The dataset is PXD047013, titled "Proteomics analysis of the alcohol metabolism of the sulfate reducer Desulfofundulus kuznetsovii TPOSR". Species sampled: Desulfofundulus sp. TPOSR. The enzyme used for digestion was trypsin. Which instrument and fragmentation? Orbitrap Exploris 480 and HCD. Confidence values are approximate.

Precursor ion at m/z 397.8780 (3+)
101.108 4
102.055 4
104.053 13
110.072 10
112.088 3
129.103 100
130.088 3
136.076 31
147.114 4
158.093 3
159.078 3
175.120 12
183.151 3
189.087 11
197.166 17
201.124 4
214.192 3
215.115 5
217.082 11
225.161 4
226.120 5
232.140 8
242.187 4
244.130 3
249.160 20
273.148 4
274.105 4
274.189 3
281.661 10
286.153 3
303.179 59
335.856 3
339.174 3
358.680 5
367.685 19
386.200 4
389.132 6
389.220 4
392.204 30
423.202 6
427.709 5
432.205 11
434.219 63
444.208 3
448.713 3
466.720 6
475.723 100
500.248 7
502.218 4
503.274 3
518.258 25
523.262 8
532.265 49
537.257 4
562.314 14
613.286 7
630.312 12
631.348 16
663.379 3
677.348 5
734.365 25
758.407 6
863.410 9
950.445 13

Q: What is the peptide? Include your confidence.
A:
#1 KISEGDKMAGR (confidence 99%)

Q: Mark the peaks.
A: 475.72 y9(2+), 434.22 y4, 303.18 y3, 532.27 y10(2+), 392.20 precursor-NH3(3+), 734.37 y7, 367.69 y7(2+), 562.31 y5, 104.05 immonium M, 950.45 y9, 175.12 y1, 630.31 b6, 217.08 internal SE, 189.09 internal SE-CO, 432.21 y8(2+), 281.66 y5(2+), 863.41 y8, 232.14 y2, 523.26 y10-H2O(2+), 613.29 b6-NH3, 500.25 b10-H2O(2+), 423.20 y8-H2O(2+), 389.13 internal SEGD, 466.72 y9-H2O(2+), 758.41 b7, 358.68 y7-H2O(2+), 215.12 y2-NH3, 677.35 y6, 225.16 b2-NH3, 201.12 internal IS, 273.15 y5-NH3(2+), 102.06 immonium E, 101.11 a1, 242.19 b2, 274.11 internal SEG, 214.19 a2, 244.13 internal DK, 158.09 y1-NH3, 286.15 y3-NH3, 339.17 y6(2+), 112.09 immonium R-NH3

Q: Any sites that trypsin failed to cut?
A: Missed cleavage count: 2; located after K1 and K7.

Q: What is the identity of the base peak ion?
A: The peak at m/z 475.723 is the ion y9(2+), which here means the last 9 residues (SEGDKMAGR), charge 2+.